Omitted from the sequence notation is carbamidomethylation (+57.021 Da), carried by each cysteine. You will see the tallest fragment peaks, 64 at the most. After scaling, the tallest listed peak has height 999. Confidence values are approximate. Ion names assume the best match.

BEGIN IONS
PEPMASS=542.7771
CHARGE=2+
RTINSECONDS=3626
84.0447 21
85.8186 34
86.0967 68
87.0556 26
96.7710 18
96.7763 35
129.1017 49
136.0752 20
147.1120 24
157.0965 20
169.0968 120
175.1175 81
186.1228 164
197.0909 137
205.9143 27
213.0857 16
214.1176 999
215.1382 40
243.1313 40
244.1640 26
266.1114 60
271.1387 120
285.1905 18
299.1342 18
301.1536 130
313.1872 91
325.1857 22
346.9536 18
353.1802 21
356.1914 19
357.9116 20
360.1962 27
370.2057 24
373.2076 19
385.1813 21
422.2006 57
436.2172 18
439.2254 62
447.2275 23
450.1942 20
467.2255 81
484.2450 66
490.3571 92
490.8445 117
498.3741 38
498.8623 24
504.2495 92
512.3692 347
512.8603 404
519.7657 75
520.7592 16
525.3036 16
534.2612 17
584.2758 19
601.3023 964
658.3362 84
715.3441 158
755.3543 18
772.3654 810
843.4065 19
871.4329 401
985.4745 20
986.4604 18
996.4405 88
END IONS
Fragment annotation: {"imm(Q-NH3)": 84.0447, "imm(N)": 87.0556, "internal-VG-CO": 129.1017, "internal-VG": 157.0965, "y1": 175.1175, "a2": 186.1228, "b2-NH3": 197.0909, "b2": 214.1176, "internal-NVG": 271.1387, "a3": 285.1905, "internal-PGSG": 299.1342, "y6²⁺": 301.1536, "b3": 313.1872, "b4-NH3": 353.1802, "y3": 360.1962, "b4": 370.2057, "internal-NVGN": 385.1813, "y9²⁺": 436.2172, "y4": 447.2275, "b5-NH3": 467.2255, "b5": 484.2450, "y5": 504.2495, "p-NH3²⁺": 534.2612, "y6-NH3": 584.2758, "y6": 601.3023, "y7": 715.3441, "y8": 772.3654, "y9": 871.4329, "y10": 985.4745}
Possible identities:
  VNVGNPGSGQR [0.99]
Modified residues: none
Elemental formula: C43H73N17O16
Calculated mass: 1083.5421 Da
Mass error: -2.3 ppm
Backbone bonds with an ion: 9 of 10
Measured neutral mass: 1083.540 Da

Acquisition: For digestion, trypsin was used. The peptide ions were fragmented by HCD; the mass spectrometer was Q Exactive.